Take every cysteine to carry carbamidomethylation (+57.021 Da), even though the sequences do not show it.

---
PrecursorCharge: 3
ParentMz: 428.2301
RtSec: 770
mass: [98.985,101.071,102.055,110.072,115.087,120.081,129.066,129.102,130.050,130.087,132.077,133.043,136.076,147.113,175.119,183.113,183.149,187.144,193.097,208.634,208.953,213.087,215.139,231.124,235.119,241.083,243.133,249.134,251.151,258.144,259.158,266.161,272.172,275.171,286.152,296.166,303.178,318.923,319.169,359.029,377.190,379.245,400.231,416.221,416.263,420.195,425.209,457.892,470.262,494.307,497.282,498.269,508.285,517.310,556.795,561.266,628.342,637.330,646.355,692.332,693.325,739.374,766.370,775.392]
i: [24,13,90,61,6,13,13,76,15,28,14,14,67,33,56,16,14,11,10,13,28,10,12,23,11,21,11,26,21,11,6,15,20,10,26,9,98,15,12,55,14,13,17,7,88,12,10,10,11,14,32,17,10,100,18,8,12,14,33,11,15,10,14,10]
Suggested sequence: KHLEEETLQR
Est. probability: 99%
Modified residues: none | Formula: C54H91N17O19 | Mass error: +0.6 ppm | Bonds covered: 8 of 9 | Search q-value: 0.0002 | Order not fixed by the main ion series: K1-H2
Peak identities:
immonium Q 101.071
immonium E 102.055
immonium H 110.072
y(1) 175.119
int TL-28 187.144
y(3)^2 208.634
int TL 215.139
int LE 243.133
b(2)-17 249.134
int HL 251.151
y(4)^2 259.158
b(2) 266.161
y(2)-17 286.152
y(2) 303.178
b(5)^2 319.169
b(3) 379.245
y(3) 416.263
b(7)-18^2 425.209
b(4) 508.285
y(4) 517.310
y(5)-18 628.342
b(5) 637.330
y(5) 646.355
b(6) 766.370
y(6) 775.392

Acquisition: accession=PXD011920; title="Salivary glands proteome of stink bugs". The proteins underwent trypsin digestion. Acquired on Q Exactive Plus.